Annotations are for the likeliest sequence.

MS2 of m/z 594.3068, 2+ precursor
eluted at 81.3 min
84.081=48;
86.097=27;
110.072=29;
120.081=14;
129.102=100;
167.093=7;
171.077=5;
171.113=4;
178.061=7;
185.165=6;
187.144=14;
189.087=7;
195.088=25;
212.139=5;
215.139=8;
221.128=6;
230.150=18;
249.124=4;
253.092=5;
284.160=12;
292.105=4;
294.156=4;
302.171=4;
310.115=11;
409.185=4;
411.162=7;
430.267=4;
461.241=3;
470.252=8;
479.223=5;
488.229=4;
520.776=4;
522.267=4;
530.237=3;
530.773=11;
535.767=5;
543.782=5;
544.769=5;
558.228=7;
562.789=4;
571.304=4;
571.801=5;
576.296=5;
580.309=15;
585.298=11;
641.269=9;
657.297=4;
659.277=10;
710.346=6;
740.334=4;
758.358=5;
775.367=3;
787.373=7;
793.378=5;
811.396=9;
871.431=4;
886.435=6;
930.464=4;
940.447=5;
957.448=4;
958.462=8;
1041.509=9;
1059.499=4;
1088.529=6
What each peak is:
imm. K-NH3	84.081
y1-H2O	129.102
y2-H2O	230.150
precursor-H2O 2+	585.298
y6	775.367
b8	940.447
b9	1041.509
y9	1059.499
Sequences that fit:
1. KQVGNYYSTK: 0.70

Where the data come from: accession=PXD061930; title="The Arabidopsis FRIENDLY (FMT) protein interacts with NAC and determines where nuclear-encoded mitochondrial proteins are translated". Taxon: Arabidopsis thaliana. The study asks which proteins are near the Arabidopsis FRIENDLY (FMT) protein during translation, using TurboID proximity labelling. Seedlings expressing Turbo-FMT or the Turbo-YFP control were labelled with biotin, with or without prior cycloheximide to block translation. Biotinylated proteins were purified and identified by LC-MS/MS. The sample: material: seedlings; time: 8 days growth, 6 h biotin labelling; medium: liquid medium; extract: streptavidin-purified biotinylated proteins, on-bead trypsin digest. Cleaved with trypsin. The experiment used Q Exactive Plus as its mass spectrometer.